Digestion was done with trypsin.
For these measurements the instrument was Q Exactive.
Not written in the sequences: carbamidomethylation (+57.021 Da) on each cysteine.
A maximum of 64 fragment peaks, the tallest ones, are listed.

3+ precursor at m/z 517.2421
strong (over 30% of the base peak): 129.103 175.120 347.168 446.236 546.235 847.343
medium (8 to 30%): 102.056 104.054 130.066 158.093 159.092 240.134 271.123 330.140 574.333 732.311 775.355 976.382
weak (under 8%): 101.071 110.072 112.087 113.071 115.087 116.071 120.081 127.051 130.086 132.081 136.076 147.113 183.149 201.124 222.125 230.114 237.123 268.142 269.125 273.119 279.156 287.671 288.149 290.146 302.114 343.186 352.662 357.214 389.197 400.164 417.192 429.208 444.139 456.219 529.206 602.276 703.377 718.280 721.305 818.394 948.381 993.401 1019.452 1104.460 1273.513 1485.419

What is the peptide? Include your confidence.
MREEWDEKVGDR
ID confidence: 0.99
Lower-ranked matches: none

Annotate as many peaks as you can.
  175.120 y1
  290.146 y2
  347.168 y3
  446.236 y4
  574.333 y5
  287.671 y5++
  703.377 y6
  818.394 y7
  288.149 b2
  417.192 b3
  546.235 b4
  732.311 b5
  847.343 b6
  976.382 b7
  602.276 b9++
  158.093 y1-NH3
  273.119 y2-NH3
  330.140 y3-NH3
  429.208 y4-NH3
  279.156 y5-NH3++
  343.186 y6-H2O++
  271.123 b2-NH3
  400.164 b3-NH3
  529.206 b4-NH3
  389.197 a3
  775.355 precursor++
  302.114 WD internal
  357.214 EKV internal
  102.056 Imm-E
  104.054 Imm-M
  112.087 Imm-R-NH3
  159.092 Imm-W

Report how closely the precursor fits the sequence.
The theoretical value, m/z 517.2403, yields a relative error of +3.5 ppm.

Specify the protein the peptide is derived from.
CobW C-terminal domain-containing protein (HMPREF9195_02029, A0AA87TE72, Treponema medium), residues 380 to 391.

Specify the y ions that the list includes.
y1, y2, y3, y4, y5, y6 and y7.